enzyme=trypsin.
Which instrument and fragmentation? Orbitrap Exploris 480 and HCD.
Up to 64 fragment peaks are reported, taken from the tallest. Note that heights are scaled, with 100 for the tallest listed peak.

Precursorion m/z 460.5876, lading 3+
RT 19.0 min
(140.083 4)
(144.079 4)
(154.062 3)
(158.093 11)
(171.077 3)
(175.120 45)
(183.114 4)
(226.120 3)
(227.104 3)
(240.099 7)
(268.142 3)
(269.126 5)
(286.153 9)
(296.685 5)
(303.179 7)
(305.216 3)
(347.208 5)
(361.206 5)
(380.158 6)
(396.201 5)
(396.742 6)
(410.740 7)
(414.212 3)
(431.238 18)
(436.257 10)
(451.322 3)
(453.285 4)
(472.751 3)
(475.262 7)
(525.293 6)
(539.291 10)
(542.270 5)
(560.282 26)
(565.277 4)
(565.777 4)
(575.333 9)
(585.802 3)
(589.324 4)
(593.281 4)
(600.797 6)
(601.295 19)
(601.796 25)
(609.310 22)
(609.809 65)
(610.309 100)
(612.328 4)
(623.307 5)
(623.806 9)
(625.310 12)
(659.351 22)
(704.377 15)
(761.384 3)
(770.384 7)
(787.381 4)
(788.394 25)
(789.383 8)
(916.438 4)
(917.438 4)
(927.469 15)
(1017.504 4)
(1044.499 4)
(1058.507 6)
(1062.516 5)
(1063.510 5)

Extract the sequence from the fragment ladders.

With a charge of 3+, the precursor at m/z 460.5876 amounts to 1378.741 Da as a neutral molecule.

y ladder (C-terminus first), start = water + proton (19.018):
y1 175.120: +156.102 = R
y2 303.179: +128.059 = Q
y3 431.238: +128.059 = Q
y4 560.282: +129.044 = E
y5 659.351: +99.069 = V
y6 788.394: +129.043 = E
MH+ exceeds the last y ion by 591.35, corresponding to possibly M + R, after taking off the terminal +304.21

That gives [gap 591.35]EVEQQR; these steps do not settle the rest.

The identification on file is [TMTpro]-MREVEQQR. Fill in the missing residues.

[TMTpro]-MR accounts for the 591.35 gap (calc. 591.349).
The whole peptide comes to 1378.731 Da, against 1378.741 measured.

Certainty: 99%
Matched peaks:
m/z 158.093: y1-NH3
m/z 175.120: y1
m/z 286.153: y2-NH3
m/z 296.685: b2++
m/z 303.179: y2
m/z 305.216: cleaved tag
m/z 361.206: b3++
m/z 410.740: b4++
m/z 414.212: y3-NH3
m/z 431.238: y3
m/z 436.257: b1
m/z 472.751: y7++
m/z 475.262: b5++
m/z 539.291: b6++
m/z 542.270: y4-H2O
m/z 560.282: y4
m/z 575.333: b2-NH3
m/z 659.351: y5
m/z 704.377: b3-NH3
m/z 770.384: y6-H2O
m/z 788.394: y6
m/z 927.469: y7-NH3